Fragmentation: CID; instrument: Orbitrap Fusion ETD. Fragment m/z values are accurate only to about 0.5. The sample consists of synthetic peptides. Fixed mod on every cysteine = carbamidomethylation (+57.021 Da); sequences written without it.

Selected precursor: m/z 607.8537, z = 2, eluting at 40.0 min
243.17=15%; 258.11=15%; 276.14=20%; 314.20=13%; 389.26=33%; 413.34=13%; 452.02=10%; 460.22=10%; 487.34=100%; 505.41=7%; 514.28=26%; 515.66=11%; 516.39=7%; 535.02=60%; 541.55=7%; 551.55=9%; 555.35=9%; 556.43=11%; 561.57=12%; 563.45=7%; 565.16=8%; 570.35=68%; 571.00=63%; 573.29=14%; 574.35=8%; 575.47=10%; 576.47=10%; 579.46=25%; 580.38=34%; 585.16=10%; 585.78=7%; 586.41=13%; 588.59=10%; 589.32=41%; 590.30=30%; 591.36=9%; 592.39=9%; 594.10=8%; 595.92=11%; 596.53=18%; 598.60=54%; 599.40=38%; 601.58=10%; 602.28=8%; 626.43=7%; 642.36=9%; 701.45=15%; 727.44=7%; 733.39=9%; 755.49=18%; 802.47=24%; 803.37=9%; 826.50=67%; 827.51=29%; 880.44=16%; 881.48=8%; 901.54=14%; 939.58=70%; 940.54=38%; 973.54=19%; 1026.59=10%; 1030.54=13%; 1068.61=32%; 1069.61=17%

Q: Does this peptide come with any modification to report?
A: Modifications to report: none.

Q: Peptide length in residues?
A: The peptide has 12 residues.

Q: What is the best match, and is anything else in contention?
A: ALEVTKLAIEAG (confident)

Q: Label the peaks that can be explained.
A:
* 276.14 = y3
* 389.26 = y4
* 460.22 = y5
* 573.29 = y6
* 701.45 = y7
* 802.47 = y8
* 901.54 = y9
* 1030.54 = y10
* 314.20 = b3
* 413.34 = b4
* 514.28 = b5
* 642.36 = b6
* 755.49 = b7
* 826.50 = b8
* 939.58 = b9
* 1068.61 = b10
* 535.02 = b10 2+
* 570.35 = b11 2+
* 258.11 = y3-H2O
* 555.35 = y6-H2O
* 563.45 = y11-H2O 2+
* 727.44 = a7
* 598.60 = prec-H2O 2+
* 803.37 = y8 isotope
* 827.51 = b8 isotope
* 940.54 = b9 isotope
* 1069.61 = b10 isotope

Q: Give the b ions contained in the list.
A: b3, b4, b5, b6, b7, b8, b9, b10 and b11.

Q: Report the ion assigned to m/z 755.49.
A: m/z 755.49 is assigned as b7, that is, the first 7 residues (ALEVTKL), charge 1+.